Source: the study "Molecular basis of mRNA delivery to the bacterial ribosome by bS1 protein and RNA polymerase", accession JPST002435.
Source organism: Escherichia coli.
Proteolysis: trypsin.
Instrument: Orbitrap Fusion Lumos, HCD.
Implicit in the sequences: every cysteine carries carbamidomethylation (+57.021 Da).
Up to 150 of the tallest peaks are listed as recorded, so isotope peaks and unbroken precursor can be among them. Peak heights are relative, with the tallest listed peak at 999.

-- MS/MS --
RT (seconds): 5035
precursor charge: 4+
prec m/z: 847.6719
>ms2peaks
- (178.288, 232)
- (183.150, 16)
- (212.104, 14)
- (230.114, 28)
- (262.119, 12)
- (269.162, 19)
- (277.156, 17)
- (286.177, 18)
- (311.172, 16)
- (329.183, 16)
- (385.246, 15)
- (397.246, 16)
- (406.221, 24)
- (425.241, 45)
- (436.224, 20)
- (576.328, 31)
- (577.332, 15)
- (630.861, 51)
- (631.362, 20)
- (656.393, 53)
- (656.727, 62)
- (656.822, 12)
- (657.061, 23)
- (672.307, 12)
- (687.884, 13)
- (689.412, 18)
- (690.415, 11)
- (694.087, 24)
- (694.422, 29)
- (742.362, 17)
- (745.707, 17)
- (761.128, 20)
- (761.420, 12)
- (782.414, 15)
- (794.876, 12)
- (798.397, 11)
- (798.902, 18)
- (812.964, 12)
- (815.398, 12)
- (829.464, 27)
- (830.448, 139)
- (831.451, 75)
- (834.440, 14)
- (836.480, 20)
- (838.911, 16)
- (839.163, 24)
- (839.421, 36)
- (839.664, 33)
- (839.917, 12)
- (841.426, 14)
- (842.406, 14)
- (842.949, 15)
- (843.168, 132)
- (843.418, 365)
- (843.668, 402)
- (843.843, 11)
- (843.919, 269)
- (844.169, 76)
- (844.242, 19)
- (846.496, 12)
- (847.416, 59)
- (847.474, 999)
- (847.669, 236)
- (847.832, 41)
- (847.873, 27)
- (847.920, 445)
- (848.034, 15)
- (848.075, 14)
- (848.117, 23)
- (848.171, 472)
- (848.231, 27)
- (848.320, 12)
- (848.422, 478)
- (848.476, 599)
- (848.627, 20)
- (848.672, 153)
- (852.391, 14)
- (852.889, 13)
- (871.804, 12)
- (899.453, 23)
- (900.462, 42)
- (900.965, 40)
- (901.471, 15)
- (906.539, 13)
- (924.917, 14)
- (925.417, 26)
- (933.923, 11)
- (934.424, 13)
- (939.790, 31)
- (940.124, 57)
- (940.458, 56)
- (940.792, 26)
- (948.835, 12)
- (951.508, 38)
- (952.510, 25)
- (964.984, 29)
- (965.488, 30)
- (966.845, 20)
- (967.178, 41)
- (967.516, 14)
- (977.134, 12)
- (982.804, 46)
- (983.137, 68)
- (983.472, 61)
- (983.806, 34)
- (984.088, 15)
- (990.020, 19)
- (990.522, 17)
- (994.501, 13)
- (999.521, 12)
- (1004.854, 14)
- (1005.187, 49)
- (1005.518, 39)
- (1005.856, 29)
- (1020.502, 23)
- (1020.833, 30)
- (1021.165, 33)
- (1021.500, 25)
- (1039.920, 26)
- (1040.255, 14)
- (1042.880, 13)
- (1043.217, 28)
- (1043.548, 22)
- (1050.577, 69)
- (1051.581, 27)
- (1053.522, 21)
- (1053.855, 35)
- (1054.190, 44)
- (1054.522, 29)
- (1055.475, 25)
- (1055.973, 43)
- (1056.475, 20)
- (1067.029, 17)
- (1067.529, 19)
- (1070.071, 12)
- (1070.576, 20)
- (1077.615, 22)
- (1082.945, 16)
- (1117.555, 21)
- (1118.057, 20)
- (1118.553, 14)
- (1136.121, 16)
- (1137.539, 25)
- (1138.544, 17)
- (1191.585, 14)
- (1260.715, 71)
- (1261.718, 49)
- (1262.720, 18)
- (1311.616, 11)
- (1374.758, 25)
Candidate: QTVIEGGNHAFTGFEDYFNPIVDFLGLHHL
Confidence: 0.99
PTMs: none; Elemental formula: C158H223N39O45; Monoisotopic mass: 3386.6360 Da; Matched intensity: 45%; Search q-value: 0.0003; Source protein: Esterase YqiA (yqiA, P0A8Z9); Position in protein: 164-193; Measured neutral mass: 3386.658 Da
Peak identities: 847.920 = prec^4+ isotope, 843.668 = prec-NH3^4+ isotope, 843.418 = prec-NH3^4+, 843.919 = prec-NH3^4+ 2nd isotope, 847.669 = prec^4+, 843.168 = prec-H2O^4+, 844.169 = prec-NH3^4+ 3rd isotope, 1260.715 = y11, 1050.577 = y9, 983.137 = y26^3+ isotope, 983.472 = y26^3+ 2nd isotope, 940.124 = y25^3+ isotope, 940.458 = y25^3+ 2nd isotope, 630.861 = y11^2+, 1261.718 = y11 isotope, 982.804 = y26^3+, 425.241 = b4-NH3, 1054.190 = y28^3+ 2nd isotope, 1055.973 = b19-NH3^2+, 900.462 = y15^2+, 900.965 = y15^2+ isotope, 951.508 = y8, 1053.855 = y28^3+ isotope, 983.806 = y26^3+ 3rd isotope, 1021.165 = y27^3+ 2nd isotope, 576.328 = y5, 939.790 = y25^3+, 1020.833 = y27^3+ isotope, 965.488 = y16^2+ isotope, 964.984 = y16^2+, 1054.522 = y28^3+ 3rd isotope, 230.114 = b2, 1051.581 = y9 isotope, 940.792 = y25^3+ 3rd isotope, 925.417 = b17-NH3^2+, 1021.500 = y27^3+ 3rd isotope, 1137.539 = b11-NH3, 1055.475 = b19-H2O^2+, 952.510 = y8 isotope, 1374.758 = y12, 406.221 = y3, 1020.502 = y27^3+, 1117.555 = y19^2+, 1053.522 = y28^3+, 631.362 = y11^2+ isotope, 836.480 = y7, 1056.475 = b19-NH3^2+ isotope, 1118.057 = y19^2+ isotope, 269.162 = y2, 1067.529 = y18^2+ isotope, 1262.720 = y11 2nd isotope, 689.412 = y6, 1138.544 = b11-NH3 isotope, 1067.029 = y18^2+, 329.183 = b3, 311.172 = b3-H2O, 842.949 = y14^2+, 901.471 = y15^2+ 2nd isotope, 577.332 = y5 isotope, 1118.553 = y19^2+ 2nd isotope, 852.391 = b16^2+, 924.917 = b17-H2O^2+, 834.440 = y14-NH3^2+, 212.104 = b2-H2O, 687.884 = y12^2+, 934.424 = b17^2+ isotope, 852.889 = b16^2+ isotope, 761.420 = y13^2+, 262.119 = int(FN), 794.876 = b15^2+, 656.822 = b13^2+, 933.923 = b17^2+, 690.415 = y6 isotope